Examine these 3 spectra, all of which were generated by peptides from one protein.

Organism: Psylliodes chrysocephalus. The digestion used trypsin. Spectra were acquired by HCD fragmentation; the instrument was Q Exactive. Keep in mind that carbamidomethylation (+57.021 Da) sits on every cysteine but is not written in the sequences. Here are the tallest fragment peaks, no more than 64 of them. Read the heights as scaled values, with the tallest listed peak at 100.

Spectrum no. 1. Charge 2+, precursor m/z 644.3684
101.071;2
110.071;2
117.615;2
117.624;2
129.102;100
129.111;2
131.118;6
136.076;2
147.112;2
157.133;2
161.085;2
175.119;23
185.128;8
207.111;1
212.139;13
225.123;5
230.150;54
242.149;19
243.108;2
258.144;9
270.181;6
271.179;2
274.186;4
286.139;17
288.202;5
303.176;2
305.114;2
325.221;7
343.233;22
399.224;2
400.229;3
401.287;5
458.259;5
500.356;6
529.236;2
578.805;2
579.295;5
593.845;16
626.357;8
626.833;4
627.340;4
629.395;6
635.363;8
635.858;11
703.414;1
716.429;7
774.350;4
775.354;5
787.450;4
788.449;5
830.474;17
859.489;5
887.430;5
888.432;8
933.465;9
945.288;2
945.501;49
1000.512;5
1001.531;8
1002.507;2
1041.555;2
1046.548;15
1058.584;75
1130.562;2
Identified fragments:
1058.58	y9+
230.15	b2+
945.50	y8+
175.12	y1+
343.23	b3+
830.47	y7+
593.85	y10++
212.14	b2-H2O+
635.86	parent-NH3++
635.36	parent-H2O++
716.43	y6+
325.22	b3-H2O+
629.40	y5+
500.36	y4+
401.29	y3+
458.26	b4+
288.20	y2+
1041.56	y9-NH3+
271.18	y2-NH3+
ID: TKIDNSEVIIR
Certainty: 0.99
Also possible: none

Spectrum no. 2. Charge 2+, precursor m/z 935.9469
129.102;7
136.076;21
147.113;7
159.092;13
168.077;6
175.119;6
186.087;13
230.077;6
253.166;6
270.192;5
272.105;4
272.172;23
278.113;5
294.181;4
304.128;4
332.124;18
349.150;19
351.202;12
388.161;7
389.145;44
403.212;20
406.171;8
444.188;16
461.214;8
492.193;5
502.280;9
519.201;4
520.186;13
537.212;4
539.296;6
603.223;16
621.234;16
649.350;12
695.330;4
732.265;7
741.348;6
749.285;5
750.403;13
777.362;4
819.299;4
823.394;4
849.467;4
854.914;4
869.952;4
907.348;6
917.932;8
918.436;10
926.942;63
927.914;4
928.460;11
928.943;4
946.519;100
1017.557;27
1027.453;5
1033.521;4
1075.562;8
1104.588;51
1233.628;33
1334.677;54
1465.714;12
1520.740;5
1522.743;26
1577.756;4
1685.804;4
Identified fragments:
946.52	y8+
926.94	parent-H2O++
1334.68	y12+
1104.59	y10+
389.15	b4-NH3+
1233.63	y11+
1017.56	y9+
1522.74	y14+
272.17	y2+
136.08	Y immonium
403.21	y3+
349.15	b3+
332.12	b3-NH3+
621.23	b6-NH3+
750.40	y6+
520.19	b5-NH3+
186.09	b2+
1465.71	y13+
649.35	y5+
502.28	y4+
406.17	b4+
388.16	b4-H2O+
175.12	y1+
168.08	b2-H2O+
278.11	internal GYG
749.29	b7-H2O+
519.20	b5-H2O+
1685.80	y15+
537.21	b5+
849.47	y7+
ID: QGYGMTESAPVTFVMPR
Certainty: 0.99
Also possible: none

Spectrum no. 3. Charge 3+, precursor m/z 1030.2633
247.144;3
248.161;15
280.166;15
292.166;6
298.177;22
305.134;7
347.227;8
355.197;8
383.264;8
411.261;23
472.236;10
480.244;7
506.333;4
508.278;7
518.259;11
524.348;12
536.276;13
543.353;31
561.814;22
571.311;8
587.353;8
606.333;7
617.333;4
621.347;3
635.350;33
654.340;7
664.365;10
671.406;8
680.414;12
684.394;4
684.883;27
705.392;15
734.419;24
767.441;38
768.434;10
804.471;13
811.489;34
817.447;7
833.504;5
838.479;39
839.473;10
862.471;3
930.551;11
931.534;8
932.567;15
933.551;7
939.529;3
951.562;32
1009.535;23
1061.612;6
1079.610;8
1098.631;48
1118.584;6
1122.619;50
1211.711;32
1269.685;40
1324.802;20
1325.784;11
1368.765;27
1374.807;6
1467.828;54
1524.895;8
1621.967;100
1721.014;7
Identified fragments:
1621.97	y15+
1467.83	b13+
1122.62	b10+
1098.63	y10+
1269.69	b11+
838.48	y8+
767.44	y7+
811.49	y15++
635.35	b11++
1211.71	y11+
951.56	y9+
543.35	y5+
684.88	b12++
1368.77	b12+
734.42	b13++
1009.54	b9+
411.26	internal PSLL
561.81	b10++
298.18	internal PSL
1324.80	y12+
248.16	y2+
280.17	internal PSL-H2O
536.28	b5+
680.41	y6+
524.35	internal PSLLL
930.55	b17-H2O++
518.26	b5-H2O+
664.37	b6+
347.23	y3+
355.20	b4-H2O+
1524.90	y14+
606.33	internal PTFLF
1721.01	y16+
817.45	b15-H2O++
933.55	y9-H2O+
508.28	a5+
480.24	internal STYK
292.17	internal YK
247.14	internal FV
862.47	b8+
939.53	b17++
ID: ALSTYKPTFLFVVPSLLLFLASHPVVTK
Certainty: 0.99
Also possible: none

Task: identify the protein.
Luciferin 4-monooxygenase (PSYICH_LOCUS7509, A0A9P0CUF8).

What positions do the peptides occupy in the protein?
ALSTYKPTFLFVVPSLLLFLASHPVVTK (330-357), TKIDNSEVIIR (383-393), QGYGMTESAPVTFVMPR (394-410).

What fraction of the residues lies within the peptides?
56 of 597 residues covered (9%).